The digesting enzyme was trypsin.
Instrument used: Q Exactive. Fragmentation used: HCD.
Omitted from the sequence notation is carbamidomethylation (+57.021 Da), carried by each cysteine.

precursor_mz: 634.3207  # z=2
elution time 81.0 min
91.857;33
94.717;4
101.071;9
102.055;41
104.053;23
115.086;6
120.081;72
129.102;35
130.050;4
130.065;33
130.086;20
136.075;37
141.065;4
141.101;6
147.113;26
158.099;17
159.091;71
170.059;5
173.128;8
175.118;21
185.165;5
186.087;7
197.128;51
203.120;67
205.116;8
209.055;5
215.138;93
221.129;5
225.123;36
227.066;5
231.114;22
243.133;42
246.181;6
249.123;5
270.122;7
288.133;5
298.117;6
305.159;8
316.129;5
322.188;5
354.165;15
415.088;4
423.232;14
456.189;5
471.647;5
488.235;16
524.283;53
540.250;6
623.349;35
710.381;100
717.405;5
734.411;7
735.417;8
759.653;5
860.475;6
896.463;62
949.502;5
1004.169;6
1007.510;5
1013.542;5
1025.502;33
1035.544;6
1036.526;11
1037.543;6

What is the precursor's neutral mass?
M = (m/z − 1.00728) × 2 = 1266.627 Da.

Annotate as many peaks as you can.
175.118 (y1), 322.188 (y2), 423.232 (y3), 524.283 (y4), 623.349 (y5), 710.381 (y6), 896.463 (y7), 1025.502 (y8), 243.133 (b2), 305.159 (y2-17), 225.123 (b2-18), 354.165 (b3-18), 540.250 (b4-18), 102.055 (a1), 215.138 (a2), 221.129 (internal-TF-28), 231.114 (internal-TF-18), 249.123 (internal-TF), 288.133 (internal-EW-28), 298.117 (internal-EW-18), 316.129 (internal-EW), 120.081 (immonium F), 159.091 (immonium W)

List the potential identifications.
ELEWSVTTFR
Estimated confidence: 99%

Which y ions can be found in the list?
y1, y2, y3, y4, y5, y6, y7 and y8.